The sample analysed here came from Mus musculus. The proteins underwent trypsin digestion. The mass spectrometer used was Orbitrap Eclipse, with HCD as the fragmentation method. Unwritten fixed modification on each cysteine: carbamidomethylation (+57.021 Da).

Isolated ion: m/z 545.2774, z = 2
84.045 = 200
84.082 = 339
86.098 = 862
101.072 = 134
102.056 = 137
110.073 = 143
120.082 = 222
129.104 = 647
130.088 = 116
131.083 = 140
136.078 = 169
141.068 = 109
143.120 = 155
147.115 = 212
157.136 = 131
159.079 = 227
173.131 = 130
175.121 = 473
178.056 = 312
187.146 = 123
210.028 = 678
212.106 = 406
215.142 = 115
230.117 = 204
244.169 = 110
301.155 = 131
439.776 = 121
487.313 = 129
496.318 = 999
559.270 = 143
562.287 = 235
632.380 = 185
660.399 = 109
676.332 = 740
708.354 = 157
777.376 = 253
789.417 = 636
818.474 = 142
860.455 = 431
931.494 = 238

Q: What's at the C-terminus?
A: Residue: arginine (R).

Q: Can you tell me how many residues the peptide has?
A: Residues: 10.

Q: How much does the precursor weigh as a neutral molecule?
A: 1088.540 Da, which is the difference m/z − 1.00728 multiplied by 2.

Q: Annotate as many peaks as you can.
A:
175.121  y1 +R
562.287  y4 +CLN
676.332  y5 +N
789.417  y6 +L
860.455  y7 +A
931.494  y8 +A
159.079  b2 +AS
230.117  b3 +A
301.155  b4 +A
141.068  b2-H2O
212.106  b3-H2O
131.083  a2
86.098  Imm-L/I

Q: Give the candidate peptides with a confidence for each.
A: ASAALNCLNR (secure, 99%)